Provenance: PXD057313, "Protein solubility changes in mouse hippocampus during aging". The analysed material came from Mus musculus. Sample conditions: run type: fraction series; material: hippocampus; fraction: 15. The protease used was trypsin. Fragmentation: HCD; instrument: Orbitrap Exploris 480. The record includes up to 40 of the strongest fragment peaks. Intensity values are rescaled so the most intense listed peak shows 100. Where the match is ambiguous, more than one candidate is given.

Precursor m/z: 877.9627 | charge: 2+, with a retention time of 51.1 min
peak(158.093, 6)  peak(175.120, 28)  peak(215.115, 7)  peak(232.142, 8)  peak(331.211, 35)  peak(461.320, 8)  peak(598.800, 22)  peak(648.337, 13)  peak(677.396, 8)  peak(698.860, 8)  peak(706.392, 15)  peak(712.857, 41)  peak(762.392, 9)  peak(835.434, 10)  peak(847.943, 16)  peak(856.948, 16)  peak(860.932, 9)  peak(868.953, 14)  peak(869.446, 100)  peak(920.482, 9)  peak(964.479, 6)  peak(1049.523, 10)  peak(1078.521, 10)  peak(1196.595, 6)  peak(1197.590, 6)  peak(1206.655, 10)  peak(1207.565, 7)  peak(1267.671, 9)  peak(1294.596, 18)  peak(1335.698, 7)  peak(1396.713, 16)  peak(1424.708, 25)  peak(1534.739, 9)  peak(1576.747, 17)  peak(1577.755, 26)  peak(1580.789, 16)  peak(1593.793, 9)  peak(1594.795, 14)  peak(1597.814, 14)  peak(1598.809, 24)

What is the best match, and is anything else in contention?
(tmtpro)-RSENEEFVEVGR (confidence 99%)

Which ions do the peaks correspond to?
158.093 y1-NH3
175.120 y1
215.115 y2-NH3
232.142 y2
331.211 y3
461.320 b1
598.800 b7(2+)
648.337 b8(2+)
677.396 b3
706.392 y6
712.857 b9(2+)
762.392 b10(2+)
835.434 y7
868.953 p-H2O(2+)
869.446 p-NH3(2+)
920.482 b5
964.479 y8
1049.523 b6
1078.521 y9
1196.595 b7
1197.590 b7 iso1
1207.565 y10
1294.596 y11
1396.713 a9
1424.708 b9
1580.789 b11

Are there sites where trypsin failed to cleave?
The peptide has 1, after R1.

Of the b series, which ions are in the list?
b1, b3, b5, b6, b7, b8, b9, b10 and b11.

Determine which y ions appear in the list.
y1, y2, y3, y6, y7, y8, y9, y10 and y11.

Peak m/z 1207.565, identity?
The m/z 1207.565 peak is y10, meaning the last 10 residues (ENEEFVEVGR), charge 1+.